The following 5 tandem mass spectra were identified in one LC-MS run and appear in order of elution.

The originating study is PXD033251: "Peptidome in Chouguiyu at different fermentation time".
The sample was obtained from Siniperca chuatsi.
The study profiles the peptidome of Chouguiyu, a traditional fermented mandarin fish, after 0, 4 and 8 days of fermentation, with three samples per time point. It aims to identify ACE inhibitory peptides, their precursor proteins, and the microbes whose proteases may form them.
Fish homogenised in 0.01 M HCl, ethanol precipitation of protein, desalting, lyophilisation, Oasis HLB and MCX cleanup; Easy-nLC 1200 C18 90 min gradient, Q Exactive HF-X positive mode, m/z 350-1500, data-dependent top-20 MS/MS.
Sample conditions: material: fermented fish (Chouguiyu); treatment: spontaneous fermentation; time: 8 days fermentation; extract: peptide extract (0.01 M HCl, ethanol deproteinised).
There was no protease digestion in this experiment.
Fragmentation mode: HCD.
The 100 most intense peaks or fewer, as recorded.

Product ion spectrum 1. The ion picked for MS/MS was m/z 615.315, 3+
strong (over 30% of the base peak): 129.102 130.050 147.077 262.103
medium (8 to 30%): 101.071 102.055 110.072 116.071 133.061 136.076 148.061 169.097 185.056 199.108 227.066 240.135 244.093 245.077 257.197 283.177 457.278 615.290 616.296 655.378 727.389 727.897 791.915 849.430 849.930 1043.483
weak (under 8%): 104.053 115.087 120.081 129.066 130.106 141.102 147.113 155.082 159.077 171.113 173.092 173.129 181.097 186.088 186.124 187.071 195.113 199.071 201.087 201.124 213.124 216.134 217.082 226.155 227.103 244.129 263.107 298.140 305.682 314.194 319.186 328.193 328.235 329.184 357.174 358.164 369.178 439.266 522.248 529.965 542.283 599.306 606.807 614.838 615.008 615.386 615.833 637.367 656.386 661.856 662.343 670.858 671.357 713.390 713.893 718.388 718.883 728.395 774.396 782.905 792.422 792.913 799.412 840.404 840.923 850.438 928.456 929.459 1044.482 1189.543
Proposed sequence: KKAEPTPGKMQGSLEDQ (confidence 0.99)
Intensity explained: 65%
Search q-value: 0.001
Peaks accounted for: imm(Q) (101.071) | imm(E) (102.055) | imm(M) (104.053) | y1-H2O+ (129.066) | b2++ (129.102) | y1-NH3+ (130.050) | y1+ (147.077) | internal-PG (155.082) | internal-PT-CO (171.113) | internal-AE-CO (173.092) | internal-SL-CO (173.129) | internal-PT-H2O (181.097) | internal-QG (186.088) | internal-GK (186.124) | internal-PT (199.108) | internal-AE (201.087) | internal-SL (201.124) | internal-EP (227.103) | y2-H2O+ (244.093) | y2-NH3+ (245.077) | b2+ (257.197) | y2+ (262.103) | y2+ M+1 (263.107) | internal-PGK (283.177) | internal-AEP (298.140) | b6-H2O++ (319.186) | b6++ (328.193) | b3+ (328.235) | internal-KAE (329.184) | internal-LED (358.164) | b4-H2O+ (439.266) | b4+ (457.278) | b6-H2O+ (637.367) | b6+ (655.378) | b6+ M+1 (656.386) | b13-NH3++ (662.343) | b13++ (670.858) | b13++ M+1 (671.357) | b14-H2O++ (718.388) | b14-NH3++ (718.883) | b14++ (727.389) | b14++ M+1 (727.897) | b14++ M+2 (728.395) | b15-H2O++ (782.905) | b15++ (791.915) | b15++ M+1 (792.422) | b16-NH3++ (840.923) | b16++ (849.430) | b16++ M+1 (849.930) | b16++ M+2 (850.438) | y11+ (1189.543)

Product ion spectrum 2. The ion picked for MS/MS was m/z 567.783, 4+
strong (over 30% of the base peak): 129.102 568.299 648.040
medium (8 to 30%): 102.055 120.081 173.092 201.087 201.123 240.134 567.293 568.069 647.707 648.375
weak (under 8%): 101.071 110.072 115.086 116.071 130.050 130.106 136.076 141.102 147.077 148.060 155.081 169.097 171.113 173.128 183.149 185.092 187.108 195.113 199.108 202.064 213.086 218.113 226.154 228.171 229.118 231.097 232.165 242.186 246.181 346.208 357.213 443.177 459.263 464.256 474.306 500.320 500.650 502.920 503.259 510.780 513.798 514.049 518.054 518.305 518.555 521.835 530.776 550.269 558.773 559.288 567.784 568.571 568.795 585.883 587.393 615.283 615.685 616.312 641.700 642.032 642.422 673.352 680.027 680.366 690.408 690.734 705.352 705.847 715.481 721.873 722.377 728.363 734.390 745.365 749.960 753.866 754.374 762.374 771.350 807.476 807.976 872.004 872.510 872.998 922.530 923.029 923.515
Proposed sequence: KVEEEFPDLSKHNNHM[Oxidation]AKV (confidence 0.90)
Intensity explained: 14%
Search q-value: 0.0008
Source protein: creatine kinase (C7ASM1)
Peaks accounted for: imm(E) (102.055) | imm(H) (110.072) | imm(F) (120.081) | b2+ (228.171) | y2+ (246.181) | b3+ (357.213) | y4+ (464.256) | y13+++ (502.920) | y13+++ M+1 (503.259) | precursor++++ (567.784) | y12-CH4SO++ (673.352) | y12++ (705.352) | y12++ M+1 (705.847) | y13-CH4SO++ (721.873) | y13-CH4SO++ M+1 (722.377) | y13-NH3++ (745.365) | y13++ (753.866) | y13++ M+1 (754.374) | b6+ (762.374)

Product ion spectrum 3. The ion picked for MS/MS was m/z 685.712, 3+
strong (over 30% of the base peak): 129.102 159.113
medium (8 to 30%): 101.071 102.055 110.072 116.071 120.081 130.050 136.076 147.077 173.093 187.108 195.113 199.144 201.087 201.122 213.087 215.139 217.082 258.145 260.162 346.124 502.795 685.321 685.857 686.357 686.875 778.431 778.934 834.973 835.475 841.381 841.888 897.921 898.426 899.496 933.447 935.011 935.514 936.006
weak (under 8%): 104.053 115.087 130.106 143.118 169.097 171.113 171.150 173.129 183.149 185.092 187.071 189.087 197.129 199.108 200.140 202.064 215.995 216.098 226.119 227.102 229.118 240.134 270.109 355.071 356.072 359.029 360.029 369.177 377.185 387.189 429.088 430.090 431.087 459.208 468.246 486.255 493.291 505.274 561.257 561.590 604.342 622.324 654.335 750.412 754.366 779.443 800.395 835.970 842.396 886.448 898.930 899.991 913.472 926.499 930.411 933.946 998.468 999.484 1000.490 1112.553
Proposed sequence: SVAELGEQIDNLQRVKQK (confidence 0.90)
Intensity explained: 39%
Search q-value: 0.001
Peaks accounted for: imm(Q) (101.071) | imm(E) (102.055) | y1-H2O+ (129.102) | y1-H2O+ M+1 (130.106) | a2+ (159.113) | b2-H2O+ (169.097) | b2+ (187.108) | b3-H2O+ (240.134) | b3+ (258.145) | b4-H2O+ (369.177) | b4+ (387.189) | y13++ (778.431) | y13++ M+1 (778.934) | y13++ M+2 (779.443) | y14++ (834.973) | y14++ M+1 (835.475) | y14++ M+2 (835.970) | y15++ (899.496) | y15++ M+1 (899.991) | y16-NH3++ (926.499) | y16++ (935.011) | y16++ M+1 (935.514)

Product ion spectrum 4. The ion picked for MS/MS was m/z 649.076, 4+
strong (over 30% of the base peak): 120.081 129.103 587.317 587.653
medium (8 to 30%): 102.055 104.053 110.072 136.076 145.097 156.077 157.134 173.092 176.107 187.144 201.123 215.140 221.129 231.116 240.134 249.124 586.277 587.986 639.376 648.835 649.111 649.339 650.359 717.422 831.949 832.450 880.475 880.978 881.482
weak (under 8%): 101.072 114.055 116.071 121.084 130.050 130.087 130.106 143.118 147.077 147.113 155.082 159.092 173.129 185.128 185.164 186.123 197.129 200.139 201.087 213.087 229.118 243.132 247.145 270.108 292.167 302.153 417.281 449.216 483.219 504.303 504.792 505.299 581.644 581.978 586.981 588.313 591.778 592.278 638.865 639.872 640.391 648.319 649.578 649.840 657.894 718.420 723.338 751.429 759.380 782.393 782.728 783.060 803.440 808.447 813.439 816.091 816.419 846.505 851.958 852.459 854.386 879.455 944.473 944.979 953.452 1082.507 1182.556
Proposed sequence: FTAEEKMGIYKLTGAVMHHGNMK (confidence 0.90)
Intensity explained: 38%
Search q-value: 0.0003
Peaks accounted for: imm(E) (102.055) | imm(M) (104.053) | imm(H) (110.072) | imm(F) (120.081) | imm(F) M+1 (121.084) | y1-H2O+ (129.103) | y1-NH3+ (130.087) | y1-H2O+ M+1 (130.106) | imm(Y) (136.076) | y1+ (147.113) | a2+ (221.129) | b2-H2O+ (231.116) | b2+ (249.124) | a3+ (292.167) | b3-H2O+ (302.153) | y4+ (449.216) | y5+ (586.277) | y11++ (591.778) | y11++ M+1 (592.278) | y6+ (723.338) | y21+++ (782.393) | y21+++ M+1 (782.728) | y21+++ M+2 (783.060) | y7+ (854.386) | y17++ (944.473) | y17++ M+1 (944.979) | y8+ (953.452) | y11+ (1182.556)

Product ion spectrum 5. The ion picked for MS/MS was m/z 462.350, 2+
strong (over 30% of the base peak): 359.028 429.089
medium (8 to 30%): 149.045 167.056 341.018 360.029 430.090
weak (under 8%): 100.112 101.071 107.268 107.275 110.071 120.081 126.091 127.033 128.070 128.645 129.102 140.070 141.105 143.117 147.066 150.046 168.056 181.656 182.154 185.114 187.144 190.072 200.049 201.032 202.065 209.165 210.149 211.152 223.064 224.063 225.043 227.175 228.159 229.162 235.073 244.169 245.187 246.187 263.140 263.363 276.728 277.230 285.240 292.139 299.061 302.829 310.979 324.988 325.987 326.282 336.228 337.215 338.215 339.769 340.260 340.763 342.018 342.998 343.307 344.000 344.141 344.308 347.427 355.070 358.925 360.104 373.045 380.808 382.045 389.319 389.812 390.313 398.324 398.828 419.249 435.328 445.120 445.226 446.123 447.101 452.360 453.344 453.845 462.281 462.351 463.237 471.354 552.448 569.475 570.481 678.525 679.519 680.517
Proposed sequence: LLLLLLII (confidence 0.90)
Intensity explained: 4%
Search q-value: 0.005
Source protein: CD8 alpha chain (E7BLJ9)
Peaks accounted for: b2-H2O+ (209.165) | b2+ (227.175) | y2+ (245.187) | b3+ (340.260) | b4+ (453.344) | precursor++ (462.351) | y4+ (471.354) | b6+ (679.519) | b6+ M+1 (680.517)